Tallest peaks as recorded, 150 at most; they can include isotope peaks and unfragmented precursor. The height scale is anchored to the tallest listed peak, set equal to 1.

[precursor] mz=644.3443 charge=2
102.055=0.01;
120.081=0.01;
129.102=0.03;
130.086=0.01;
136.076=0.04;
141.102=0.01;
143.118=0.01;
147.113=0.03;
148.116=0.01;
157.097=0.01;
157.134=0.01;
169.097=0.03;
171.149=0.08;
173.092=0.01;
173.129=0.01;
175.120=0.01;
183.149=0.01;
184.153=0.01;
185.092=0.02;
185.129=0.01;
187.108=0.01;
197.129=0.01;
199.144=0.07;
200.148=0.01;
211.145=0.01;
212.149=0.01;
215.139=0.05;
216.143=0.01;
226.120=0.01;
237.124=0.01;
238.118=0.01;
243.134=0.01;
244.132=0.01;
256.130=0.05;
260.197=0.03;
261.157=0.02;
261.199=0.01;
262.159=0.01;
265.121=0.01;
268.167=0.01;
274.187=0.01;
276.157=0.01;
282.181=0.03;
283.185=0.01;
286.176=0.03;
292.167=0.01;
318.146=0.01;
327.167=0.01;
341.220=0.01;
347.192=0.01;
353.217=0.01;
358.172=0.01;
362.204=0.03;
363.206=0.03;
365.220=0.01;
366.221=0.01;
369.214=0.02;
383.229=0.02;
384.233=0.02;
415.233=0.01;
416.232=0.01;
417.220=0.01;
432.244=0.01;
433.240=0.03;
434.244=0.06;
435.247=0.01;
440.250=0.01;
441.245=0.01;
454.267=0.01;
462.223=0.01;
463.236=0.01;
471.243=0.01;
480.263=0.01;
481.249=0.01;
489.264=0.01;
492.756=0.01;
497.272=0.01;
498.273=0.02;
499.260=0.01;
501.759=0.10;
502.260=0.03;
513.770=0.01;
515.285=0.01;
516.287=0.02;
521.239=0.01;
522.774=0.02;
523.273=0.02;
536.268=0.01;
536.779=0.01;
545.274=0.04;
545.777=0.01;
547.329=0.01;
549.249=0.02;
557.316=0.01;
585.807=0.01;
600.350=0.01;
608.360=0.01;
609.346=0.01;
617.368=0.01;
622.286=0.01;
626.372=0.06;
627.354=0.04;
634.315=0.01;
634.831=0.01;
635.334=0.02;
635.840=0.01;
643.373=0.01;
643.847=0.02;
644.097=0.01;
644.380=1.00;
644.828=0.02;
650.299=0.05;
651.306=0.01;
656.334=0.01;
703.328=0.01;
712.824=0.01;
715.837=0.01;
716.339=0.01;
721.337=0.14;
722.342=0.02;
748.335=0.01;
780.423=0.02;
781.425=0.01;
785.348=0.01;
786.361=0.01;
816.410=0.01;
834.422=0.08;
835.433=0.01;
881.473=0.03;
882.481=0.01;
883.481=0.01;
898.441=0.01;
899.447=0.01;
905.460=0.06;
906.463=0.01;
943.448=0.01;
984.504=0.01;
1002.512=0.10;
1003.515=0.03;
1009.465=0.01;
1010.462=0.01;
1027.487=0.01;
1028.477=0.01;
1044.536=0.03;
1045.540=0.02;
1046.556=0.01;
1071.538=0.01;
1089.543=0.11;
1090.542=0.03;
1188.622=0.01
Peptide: VVSPAIATSDAEK (prob. 0.99)
Molecular formula: C55H94N14O21; Theoretical neutral mass: 1286.6718 Da; Mass error: +1.7 ppm; Share of listed intensity explained: 40%; Cleavages seen: 12 of 12; Protein: Peroxidase (Celly_1157, F0RFN7); Position in protein: 179-191; Protein's organism: Cellulophaga lytica; Termini: one end was not made by the enzyme
Assignments:
y1 147.113
y2 276.157
y3 347.192
y4 462.223
y5 549.249
y6 650.299
y7 721.337
y8 834.422
y9 905.460
y10 1002.512
y10^2 501.759
y11 1089.543
y11^2 545.274
y12 1188.622
b2 199.144
b3 286.176
b4 383.229
b5 454.267
y1-18 129.102
y1-17 130.086
y7-18 703.328
y8-18 816.410
y10-18 984.504
y10-18^2 492.756
y11-18 1071.538
y11-18^2 536.268
y12-18^2 585.807
b3-18 268.167
b4-18 365.220
a2 171.149
precursor-18^2 635.334
int. PA-28 141.102
int. SP-28 157.097
int. AI-28 157.134
int. PA 169.097
int. AT 173.092
int. SP 185.092
int. AI 185.129
int. VS 187.108
int. SPA-18 238.118
int. SPA 256.130
int. PAI 282.181
int. PAIA 353.217
int. SPAI 369.214
imm(E) 102.055
y1 iso1 148.116
b2 iso1 200.148
y10^2 iso1 502.260
y11^2 iso1 545.777
precursor-18^2 iso1 635.840
y6 iso1 651.306
y7 iso1 722.342
y9 iso1 906.463
y10 iso1 1003.515
y11 iso1 1090.542

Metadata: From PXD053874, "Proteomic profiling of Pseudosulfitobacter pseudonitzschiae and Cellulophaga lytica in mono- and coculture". The study's record names Cellulophaga lytica and Pseudosulfitobacter pseudonitzschiae. Sample conditions: material: cells from agar colonies; medium: RMAR agar (1.2% agar). Digestion enzyme: trypsin. Measured on Orbitrap Exploris 480 (HCD).